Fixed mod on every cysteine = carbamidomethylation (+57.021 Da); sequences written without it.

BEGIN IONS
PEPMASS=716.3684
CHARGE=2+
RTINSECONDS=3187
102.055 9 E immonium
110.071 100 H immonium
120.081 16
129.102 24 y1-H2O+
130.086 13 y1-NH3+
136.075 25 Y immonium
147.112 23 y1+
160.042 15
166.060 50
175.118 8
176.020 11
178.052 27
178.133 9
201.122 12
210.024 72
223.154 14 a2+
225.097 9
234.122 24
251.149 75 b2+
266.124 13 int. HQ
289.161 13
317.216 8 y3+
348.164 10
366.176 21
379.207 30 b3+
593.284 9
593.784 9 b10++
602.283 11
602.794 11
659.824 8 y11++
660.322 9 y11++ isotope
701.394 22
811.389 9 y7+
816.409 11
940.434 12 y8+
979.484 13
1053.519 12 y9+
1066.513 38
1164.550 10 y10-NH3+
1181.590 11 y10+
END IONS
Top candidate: IHQIEYAMEAVK 99%
Elemental formula: C64H102N16O19S
Monoisotopic mass: 1430.7228 Da
Precursor mass error: -0.4 ppm
Intensity explained: 50%
Backbone bonds with an ion: 8 of 11
Protein match: Proteasome subunit alpha type-1 (PSMA1, P25786)
Location: 19-30
Species: Homo sapiens
Residues the ladder does not order: Y6-E9

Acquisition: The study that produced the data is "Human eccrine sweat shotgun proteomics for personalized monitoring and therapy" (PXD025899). The sample material stems from Homo sapiens. The digesting enzyme was trypsin. Run on Q Exactive Plus, fragmented with HCD.